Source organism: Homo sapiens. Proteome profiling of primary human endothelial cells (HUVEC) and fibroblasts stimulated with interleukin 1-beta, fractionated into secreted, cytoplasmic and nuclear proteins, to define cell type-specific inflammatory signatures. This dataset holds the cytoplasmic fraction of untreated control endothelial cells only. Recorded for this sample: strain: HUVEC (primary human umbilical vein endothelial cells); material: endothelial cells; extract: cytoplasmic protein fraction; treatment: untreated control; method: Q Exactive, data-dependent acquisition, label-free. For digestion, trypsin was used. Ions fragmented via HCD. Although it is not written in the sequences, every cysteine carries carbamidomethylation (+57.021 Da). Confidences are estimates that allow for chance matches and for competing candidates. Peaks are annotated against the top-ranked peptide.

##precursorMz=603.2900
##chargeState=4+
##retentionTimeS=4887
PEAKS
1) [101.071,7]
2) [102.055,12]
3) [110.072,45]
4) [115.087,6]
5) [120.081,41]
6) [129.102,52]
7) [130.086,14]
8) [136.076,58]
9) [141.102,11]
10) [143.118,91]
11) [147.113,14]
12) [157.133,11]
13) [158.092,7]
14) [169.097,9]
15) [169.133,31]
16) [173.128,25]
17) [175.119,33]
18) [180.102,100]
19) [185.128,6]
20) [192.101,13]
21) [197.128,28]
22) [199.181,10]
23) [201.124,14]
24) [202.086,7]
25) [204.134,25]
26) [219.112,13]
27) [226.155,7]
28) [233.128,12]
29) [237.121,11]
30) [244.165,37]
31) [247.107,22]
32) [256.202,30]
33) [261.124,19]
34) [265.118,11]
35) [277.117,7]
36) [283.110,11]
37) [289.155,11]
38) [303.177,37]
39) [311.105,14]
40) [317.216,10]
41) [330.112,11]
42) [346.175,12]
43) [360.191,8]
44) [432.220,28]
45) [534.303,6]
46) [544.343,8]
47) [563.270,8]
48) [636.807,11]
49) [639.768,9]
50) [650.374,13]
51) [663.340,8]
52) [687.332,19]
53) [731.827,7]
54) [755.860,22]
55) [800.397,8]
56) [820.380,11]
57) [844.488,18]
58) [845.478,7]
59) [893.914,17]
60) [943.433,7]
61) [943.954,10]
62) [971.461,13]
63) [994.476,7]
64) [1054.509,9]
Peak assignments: 101.07 immonium Q, 102.06 immonium E, 110.07 immonium H, 120.08 immonium F, 136.08 immonium Y, 158.09 y1-NH3, 175.12 y1, 197.13 b2-CH4SO, 233.13 a2, 261.12 b2, 265.12 y4-H2O^2, 303.18 y2, 360.19 b3-CH4SO, 432.22 y3, 563.27 y9^2, 636.81 y10^2, 687.33 y11^2, 755.86 y12^2, 820.38 y13^2, 893.91 y14^2
Best match: IM[Oxidation]YTVFEHTFHVREGDEQR
Confidence: high
Mods: oxidation on M2 | Formula: C106H156N30O33S | Theoretical neutral mass: 2409.1172 Da | Protein match: Glycine--tRNA ligase (GARS1, P41250) | Protein positions: 584-602 | Measured neutral mass: 2409.131 Da